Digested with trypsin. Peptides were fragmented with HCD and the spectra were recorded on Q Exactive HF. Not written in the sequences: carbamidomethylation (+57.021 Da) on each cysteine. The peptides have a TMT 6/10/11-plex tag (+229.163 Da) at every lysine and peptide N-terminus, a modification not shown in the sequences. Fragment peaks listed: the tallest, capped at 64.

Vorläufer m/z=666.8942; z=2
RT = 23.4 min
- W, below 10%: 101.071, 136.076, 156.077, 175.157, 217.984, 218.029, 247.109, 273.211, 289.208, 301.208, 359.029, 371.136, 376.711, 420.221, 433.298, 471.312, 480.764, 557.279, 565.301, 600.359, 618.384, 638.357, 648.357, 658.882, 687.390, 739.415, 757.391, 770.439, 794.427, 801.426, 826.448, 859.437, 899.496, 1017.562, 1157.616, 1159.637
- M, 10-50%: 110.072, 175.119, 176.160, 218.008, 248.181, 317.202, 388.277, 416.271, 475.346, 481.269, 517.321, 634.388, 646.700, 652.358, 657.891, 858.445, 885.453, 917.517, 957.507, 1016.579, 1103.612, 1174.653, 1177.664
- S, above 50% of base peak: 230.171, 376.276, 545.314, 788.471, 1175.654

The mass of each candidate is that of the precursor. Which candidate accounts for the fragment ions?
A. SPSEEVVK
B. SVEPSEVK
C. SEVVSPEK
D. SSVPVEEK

The answer is SVEPSEVK, option B.

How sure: 0.99
What each peak is:
788.471: y5
545.314: b3
230.171: tag ion
376.276: y1
317.202: b1
475.346: y2
416.271: b2
917.517: y6
858.445: b6
657.891: precursor-H2O++
1016.579: y7
517.321: a3
957.507: b7
388.277: a2
899.496: y6-H2O
289.208: a1
Probable co-eluting peptide: LQESTQTVQSLHGSTR, charge 3, m/z 667.69; its peaks: y1 175.119, y4 420.221, b2 471.312, y5 557.279, b3 600.359, b4 687.390, y7 757.391, y8 885.453